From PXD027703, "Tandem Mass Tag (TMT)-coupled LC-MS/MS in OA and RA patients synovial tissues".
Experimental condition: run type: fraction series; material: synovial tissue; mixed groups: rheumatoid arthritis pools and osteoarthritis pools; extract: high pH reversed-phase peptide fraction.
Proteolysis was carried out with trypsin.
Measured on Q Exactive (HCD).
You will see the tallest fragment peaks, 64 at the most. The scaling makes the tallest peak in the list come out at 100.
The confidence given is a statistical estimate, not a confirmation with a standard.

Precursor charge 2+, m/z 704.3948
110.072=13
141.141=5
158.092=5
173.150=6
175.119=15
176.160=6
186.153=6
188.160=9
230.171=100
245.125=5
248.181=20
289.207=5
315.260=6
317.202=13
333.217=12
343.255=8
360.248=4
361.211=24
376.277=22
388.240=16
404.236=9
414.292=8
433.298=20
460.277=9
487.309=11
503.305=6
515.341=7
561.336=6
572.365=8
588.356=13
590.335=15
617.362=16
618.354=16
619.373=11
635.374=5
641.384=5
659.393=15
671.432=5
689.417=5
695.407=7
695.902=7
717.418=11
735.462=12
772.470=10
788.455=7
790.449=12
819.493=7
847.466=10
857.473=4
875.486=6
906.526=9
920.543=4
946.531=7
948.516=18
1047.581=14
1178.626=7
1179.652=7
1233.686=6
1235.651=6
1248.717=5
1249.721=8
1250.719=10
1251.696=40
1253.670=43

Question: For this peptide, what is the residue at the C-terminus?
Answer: Arginine [R].

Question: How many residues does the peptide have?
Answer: Residues: 12.

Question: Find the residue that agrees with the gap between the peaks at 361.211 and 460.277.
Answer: Observed difference: 99.066. Matching residue: valine (V). Residue mass: 99.068.

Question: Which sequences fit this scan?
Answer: [TMT6plex]-MVTGVASALSSR
Probability correct: 99%
Lower-ranked matches: none

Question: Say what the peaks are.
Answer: y1 at 175.119, y8 at 790.449, y9 at 847.466, y10 at 948.516, y11 at 1047.581, b1 at 361.211, b2 at 460.277, b3 at 561.336, b4 at 618.354, b5 at 717.418, b6 at 788.455, b7 at 875.486, b8 at 946.531, b11 at 1233.686, y1-NH3 at 158.092, y2-NH3 at 245.125, b7-H2O at 857.473, a1 at 333.217, cleaved tag at 230.171